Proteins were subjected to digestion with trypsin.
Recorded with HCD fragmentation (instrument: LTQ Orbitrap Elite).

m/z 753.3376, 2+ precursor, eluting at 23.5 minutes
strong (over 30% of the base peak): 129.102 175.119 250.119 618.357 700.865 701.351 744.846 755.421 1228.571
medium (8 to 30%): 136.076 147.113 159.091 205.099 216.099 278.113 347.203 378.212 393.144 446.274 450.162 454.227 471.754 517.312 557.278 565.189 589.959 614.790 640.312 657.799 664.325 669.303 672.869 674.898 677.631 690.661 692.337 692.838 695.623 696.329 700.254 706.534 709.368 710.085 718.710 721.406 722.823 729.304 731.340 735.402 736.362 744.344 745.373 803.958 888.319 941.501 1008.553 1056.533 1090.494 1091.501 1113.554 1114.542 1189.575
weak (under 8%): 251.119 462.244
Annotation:
136.076  imm Y
159.091  imm W
175.119  y1
250.119  a2
278.113  b2
347.203  y3
378.212  y7(2+)
393.144  b3
446.274  y4
450.162  b4
462.244  y8-H2O(2+)
517.312  y5
557.278  y10(2+)
565.189  b5
614.790  y11(2+)
618.357  y6
696.329  y12(2+)
744.344  p-H2O(2+)
744.846  p-H2O(2+) M+1
755.421  y7
888.319  b7
941.501  y8
1056.533  y9
1113.554  y10
1228.571  y11
Hits:
#1 [Carbamidomethyl]-GYDGDWHTAVATR	80%
#2 anything else	20%